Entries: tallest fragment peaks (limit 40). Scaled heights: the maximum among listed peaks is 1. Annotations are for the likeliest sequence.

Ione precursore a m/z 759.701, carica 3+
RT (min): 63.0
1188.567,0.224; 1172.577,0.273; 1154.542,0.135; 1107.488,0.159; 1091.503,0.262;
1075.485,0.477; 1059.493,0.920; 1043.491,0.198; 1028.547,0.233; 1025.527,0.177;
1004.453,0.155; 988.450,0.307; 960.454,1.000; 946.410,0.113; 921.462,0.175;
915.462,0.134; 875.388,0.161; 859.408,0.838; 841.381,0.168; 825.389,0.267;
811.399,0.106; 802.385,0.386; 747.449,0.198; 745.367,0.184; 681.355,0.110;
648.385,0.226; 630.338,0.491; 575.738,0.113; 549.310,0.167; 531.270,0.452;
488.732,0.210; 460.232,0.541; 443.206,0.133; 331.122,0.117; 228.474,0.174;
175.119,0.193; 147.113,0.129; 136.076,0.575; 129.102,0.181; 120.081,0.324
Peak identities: 120.08: imm(F), 175.12: y1, 575.74: b9(2+), 915.46: y7, 921.46: y15(2+), 1028.55: y8
What it could be:
- (+42.01)-MDFPQHSQHVLEQLNQQR	0.90
Mods: acetylation on the N-terminus | Elemental formula: C97H149N31O31S | Calculated monoisotopic mass: 2276.0756 Da | Cleavages seen: 5 of 17 | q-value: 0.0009 | Species: Homo sapiens | Residues whose order the peaks leave open: M1-F3, P4-H9, E12-Q17
Probable second peptide in the scan: GAHGIIVVYDVTDQESYANVK [z=3] - 147.11: y1, 549.31: b6, 648.39: b7, 681.36: y6, 747.45: b8

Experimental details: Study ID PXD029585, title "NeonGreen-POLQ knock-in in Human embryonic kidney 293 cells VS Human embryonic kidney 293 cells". This sample is of Homo sapiens origin. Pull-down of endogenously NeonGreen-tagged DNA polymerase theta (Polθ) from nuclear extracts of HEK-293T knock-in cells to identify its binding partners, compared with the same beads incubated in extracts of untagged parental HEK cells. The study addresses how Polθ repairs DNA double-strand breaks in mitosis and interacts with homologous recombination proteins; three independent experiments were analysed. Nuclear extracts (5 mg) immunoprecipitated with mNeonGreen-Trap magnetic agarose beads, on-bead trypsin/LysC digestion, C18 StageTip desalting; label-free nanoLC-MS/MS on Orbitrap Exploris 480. Experimental condition: strain: HEK-293T; material: nuclear extract; extract: mNeonGreen-Trap immunoprecipitation. The sample was digested using trypsin. Data were collected with HCD fragmentation on Orbitrap Exploris 480.